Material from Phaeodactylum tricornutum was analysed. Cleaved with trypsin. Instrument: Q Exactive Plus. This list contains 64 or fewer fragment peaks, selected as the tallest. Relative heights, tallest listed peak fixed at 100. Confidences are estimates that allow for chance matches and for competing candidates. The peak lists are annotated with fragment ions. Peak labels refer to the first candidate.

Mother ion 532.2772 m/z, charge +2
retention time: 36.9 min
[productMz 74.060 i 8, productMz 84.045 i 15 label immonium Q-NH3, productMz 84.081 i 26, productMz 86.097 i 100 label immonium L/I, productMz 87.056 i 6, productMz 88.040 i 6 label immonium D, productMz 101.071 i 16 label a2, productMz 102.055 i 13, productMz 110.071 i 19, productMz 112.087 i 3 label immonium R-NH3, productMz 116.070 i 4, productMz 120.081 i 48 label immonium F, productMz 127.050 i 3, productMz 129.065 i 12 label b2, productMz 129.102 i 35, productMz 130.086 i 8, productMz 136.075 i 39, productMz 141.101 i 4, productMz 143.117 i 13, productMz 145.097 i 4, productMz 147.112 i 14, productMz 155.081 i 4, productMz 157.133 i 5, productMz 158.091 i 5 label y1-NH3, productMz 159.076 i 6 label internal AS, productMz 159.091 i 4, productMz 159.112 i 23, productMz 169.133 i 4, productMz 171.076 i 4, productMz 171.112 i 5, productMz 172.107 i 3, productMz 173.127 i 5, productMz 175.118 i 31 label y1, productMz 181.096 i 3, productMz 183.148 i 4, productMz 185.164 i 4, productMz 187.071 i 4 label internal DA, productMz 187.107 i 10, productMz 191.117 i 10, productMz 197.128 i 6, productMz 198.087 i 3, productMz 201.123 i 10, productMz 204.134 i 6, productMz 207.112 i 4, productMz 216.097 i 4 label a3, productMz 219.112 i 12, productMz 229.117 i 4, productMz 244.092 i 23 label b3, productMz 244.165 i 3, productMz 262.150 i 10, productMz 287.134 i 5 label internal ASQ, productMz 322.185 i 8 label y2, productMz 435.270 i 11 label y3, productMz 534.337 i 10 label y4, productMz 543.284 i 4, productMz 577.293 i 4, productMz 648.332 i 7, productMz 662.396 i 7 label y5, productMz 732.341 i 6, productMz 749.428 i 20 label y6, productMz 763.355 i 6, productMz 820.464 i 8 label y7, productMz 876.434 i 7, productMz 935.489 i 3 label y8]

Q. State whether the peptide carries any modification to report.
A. No, none.

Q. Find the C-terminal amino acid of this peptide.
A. Arginine, symbol R.

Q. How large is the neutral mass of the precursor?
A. Neutral mass: 1062.540 Da; formula: (m/z − 1.00728) × 2.

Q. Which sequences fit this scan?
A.
  AGDASQVLFR - high, 90%

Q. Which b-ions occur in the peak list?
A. b2 and b3.

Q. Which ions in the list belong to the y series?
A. y1, y2, y3, y4, y5, y6, y7 and y8.